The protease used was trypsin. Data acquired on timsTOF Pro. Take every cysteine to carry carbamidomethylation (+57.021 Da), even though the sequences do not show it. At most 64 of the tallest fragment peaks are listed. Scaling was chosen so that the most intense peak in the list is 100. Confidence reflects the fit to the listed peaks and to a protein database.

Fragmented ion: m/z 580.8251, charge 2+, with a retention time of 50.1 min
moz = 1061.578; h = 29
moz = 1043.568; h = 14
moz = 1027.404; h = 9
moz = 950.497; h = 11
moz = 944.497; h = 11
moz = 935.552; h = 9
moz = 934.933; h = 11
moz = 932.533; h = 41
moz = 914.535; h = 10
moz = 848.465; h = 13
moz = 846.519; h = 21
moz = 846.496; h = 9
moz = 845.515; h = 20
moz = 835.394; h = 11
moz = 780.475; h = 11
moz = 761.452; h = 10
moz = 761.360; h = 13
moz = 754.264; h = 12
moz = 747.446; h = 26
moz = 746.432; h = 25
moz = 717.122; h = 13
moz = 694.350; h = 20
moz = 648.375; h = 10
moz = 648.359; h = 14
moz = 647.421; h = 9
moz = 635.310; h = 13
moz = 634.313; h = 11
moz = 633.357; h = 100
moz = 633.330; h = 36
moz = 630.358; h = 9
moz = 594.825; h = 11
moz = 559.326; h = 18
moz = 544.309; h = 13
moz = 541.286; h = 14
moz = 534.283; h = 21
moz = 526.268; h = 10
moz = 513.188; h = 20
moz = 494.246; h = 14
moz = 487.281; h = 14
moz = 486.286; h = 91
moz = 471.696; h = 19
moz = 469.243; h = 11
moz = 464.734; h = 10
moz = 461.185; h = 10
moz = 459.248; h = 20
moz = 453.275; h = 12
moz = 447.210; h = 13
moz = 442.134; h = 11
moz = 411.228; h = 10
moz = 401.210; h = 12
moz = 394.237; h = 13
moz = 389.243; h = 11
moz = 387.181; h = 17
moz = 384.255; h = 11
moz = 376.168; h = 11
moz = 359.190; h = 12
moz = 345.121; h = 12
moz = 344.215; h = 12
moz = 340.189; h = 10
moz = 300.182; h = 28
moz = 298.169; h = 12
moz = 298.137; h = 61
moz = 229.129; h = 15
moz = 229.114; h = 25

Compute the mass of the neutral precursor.
The expression (m/z − 1.00728) × 2 evaluates to 1159.636 Da.

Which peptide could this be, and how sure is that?
- VESVLFPELK [firm]

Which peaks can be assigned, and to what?
| m/z | ion |
|---|---|
| 389.243 | y3 |
| 486.286 | y4 |
| 633.357 | y5 |
| 746.432 | y6 |
| 845.515 | y7 |
| 932.533 | y8 |
| 1061.578 | y9 |
| 229.114 | b2 |
| 914.535 | y8-H2O |
| 1043.568 | y9-H2O |
| 298.137 | b3-H2O |
| 846.519 | y7 isotope |

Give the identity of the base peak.
m/z 633.357 represents y5, namely the last 5 residues (FPELK), charge 1+.

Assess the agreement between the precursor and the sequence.
m/z (calc) = 580.8317; error = -11.4 ppm.